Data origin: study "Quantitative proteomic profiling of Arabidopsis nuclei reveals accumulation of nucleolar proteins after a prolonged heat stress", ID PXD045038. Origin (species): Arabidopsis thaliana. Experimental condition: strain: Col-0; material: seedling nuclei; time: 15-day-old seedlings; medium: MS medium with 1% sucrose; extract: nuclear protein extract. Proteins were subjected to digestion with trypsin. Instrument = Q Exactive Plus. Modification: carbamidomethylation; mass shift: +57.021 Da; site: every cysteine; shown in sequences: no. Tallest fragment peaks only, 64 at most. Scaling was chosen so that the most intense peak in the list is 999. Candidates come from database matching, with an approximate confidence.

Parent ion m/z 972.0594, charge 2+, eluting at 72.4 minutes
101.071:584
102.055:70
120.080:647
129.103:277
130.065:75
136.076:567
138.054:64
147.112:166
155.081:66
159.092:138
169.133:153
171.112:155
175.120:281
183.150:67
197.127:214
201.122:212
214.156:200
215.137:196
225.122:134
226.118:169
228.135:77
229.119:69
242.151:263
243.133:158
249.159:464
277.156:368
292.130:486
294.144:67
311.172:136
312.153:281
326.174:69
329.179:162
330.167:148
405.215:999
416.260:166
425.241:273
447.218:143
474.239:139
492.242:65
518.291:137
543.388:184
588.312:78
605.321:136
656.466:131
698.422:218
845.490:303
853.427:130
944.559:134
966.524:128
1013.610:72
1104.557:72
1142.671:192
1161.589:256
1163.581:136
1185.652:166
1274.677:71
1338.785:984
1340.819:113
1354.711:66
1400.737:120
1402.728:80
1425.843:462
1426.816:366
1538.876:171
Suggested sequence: LYQLSPVEDLELGLLLK
Conf.: almost certain
Modifications: none
Elemental formula: C91H151N19O27
Precursor error: +0.8 ppm
Intensity explained: 47%
Bond coverage: 9 of 16
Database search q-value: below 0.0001
Precursor neutral mass: 1942.104 Da
Annotated peaks:
y1+: 147.112
y5+: 543.388
y6+: 656.466
y9+: 1013.610
y10+: 1142.671
y12+: 1338.785
y13+: 1425.843
y14+: 1538.876
b2+: 277.156
b3+: 405.215
b4+: 518.291
b5+: 605.321
b12+: 1400.737
y1-H2O+: 129.103
b5-NH3+: 588.312
a2+: 249.159
internal QLS-H2O: 311.172
internal QLS: 329.179
internal YQLS: 492.242
immonium Q: 101.071
immonium E: 102.055
immonium Y: 136.076